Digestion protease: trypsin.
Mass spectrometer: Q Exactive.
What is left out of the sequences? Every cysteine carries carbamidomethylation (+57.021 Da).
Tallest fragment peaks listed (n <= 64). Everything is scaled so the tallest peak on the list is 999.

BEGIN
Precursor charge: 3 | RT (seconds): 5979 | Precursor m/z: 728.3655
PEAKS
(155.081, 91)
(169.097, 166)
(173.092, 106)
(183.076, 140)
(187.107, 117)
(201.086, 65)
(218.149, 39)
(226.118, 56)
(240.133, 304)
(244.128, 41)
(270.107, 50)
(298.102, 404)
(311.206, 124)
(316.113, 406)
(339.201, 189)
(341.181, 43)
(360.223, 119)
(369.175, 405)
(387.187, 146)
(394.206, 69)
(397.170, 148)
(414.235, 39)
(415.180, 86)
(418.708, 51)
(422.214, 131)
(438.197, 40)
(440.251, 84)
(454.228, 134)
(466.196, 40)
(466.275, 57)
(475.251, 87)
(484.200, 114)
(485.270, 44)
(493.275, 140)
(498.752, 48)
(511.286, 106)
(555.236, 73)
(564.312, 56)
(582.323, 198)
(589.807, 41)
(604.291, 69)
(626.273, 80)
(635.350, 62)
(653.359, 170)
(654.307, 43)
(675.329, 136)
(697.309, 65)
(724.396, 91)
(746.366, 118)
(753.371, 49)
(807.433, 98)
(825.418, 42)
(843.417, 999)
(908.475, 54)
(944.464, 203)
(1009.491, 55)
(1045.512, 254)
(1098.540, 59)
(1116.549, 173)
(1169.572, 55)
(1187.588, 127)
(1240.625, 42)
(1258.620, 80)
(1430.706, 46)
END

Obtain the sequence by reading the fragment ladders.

The precursor ion (m/z 728.3655, charge 3+) has a neutral mass of 2182.075 Da.

y ladder as read from the C-terminus, with water plus a proton (19.018) as the base:
y2 218.149: +199.131 = a mass that would fit A + K
y4 360.223: +142.074 = tentatively A + A
y5 475.251: +115.028 = D
y6 604.291: +129.040 = E
y7 675.329: +71.038 = A
y8 746.366: +71.037 = A
y9 843.417: +97.051 = P
y10 944.464: +101.047 = T
y11 1045.512: +101.048 = T
y12 1116.549: +71.037 = A
y13 1187.588: +71.039 = A
y14 1258.620: +71.032 = A
y16 1430.706: +172.086 = a mass that would fit A + T
Last y ion to MH+: 752.38 = a gap, not read here

With a proton (1.007) as the starting point, the b ladder from the N-terminus reads:
b2 201.086: +200.079 = a mass that would fit A + E
b3 316.113: +115.027 = D
b4 415.180: +99.067 = V
b? 654.307: +239.127 = a gap, not read here
b? 753.371: +99.064 = V

Together the steps give [200.079]DV[239.127]V[172.086]AAATTPAAED[142.074][199.131], with each open stretch written as its mass.

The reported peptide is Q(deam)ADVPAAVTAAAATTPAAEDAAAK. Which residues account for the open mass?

- Q(deam)A: calculated 200.080, observed 200.079
- PAA: calculated 239.127, observed 239.127
- TA: calculated 172.085, observed 172.086
- AA: calculated 142.074, observed 142.074
- AK: calculated 199.132, observed 199.131
The peptide's calculated mass is 2182.075 Da.

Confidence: 99%
Peak assignments:
* 218.149 = y2
* 360.223 = y4
* 475.251 = y5
* 604.291 = y6
* 675.329 = y7
* 746.366 = y8
* 843.417 = y9
* 422.214 = y9^2
* 944.464 = y10
* 1045.512 = y11
* 1116.549 = y12
* 1187.588 = y13
* 1258.620 = y14
* 1430.706 = y16
* 201.086 = b2
* 316.113 = b3
* 415.180 = b4
* 654.307 = b7
* 753.371 = b8
* 1098.540 = y12-H2O
* 1169.572 = y13-H2O
* 183.076 = b2-H2O
* 298.102 = b3-H2O
* 397.170 = b4-H2O
* 173.092 = a2
* 387.187 = a4
* 169.097 = internal PA
* 226.118 = internal TAA-H2O
* 240.133 = internal PAA
* 244.128 = internal TAA
* 339.201 = internal VPAA
* 341.181 = internal TPAA
* 369.175 = internal PAAE
* 440.251 = internal PAAVT
* 484.200 = internal PAAED
* 511.286 = internal PAAVTA
* 555.236 = internal PAAEDA